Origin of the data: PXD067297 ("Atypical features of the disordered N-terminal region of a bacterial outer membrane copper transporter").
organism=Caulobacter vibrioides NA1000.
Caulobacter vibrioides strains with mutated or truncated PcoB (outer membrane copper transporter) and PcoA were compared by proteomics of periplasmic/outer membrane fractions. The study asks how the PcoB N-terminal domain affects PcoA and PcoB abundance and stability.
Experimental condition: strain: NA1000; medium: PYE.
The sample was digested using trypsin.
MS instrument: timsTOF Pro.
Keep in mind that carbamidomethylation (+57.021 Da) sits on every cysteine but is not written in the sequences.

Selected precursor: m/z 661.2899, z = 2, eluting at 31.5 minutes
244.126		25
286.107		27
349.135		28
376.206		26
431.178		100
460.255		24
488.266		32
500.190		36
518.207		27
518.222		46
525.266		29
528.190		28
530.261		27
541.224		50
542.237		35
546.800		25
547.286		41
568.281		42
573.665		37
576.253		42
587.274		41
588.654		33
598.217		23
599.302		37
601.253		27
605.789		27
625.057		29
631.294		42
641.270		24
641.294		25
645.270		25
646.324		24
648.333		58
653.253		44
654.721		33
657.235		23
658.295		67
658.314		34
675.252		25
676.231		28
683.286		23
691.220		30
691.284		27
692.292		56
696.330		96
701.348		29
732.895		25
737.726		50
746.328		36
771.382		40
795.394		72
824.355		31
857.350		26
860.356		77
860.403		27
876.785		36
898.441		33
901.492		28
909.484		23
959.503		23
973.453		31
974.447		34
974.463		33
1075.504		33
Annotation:
349.135	y3
576.253	y5
691.284	y6
431.178	b4
518.207	b5
631.294	b6
746.328	b7
860.356	b8
973.453	b9
500.190	b5-H2O
974.463	b9 M+1
Ranked matches:
1) SDIDSLDNITND - 99%
PTMs: none
Molecular formula: C52H84N14O26
Theoretical neutral mass: 1320.5681 Da
Intensity explained: 21%
Backbone bonds with an ion: 6 of 11
From protein: TonB-dependent receptor (CCNA_03248, A0A0H3CB68)
Residues: 411-422
Observed mass: 1320.565 Da
Peptide ends: one end was not made by the enzyme
Order taken from the database: S1-D4, T10-D12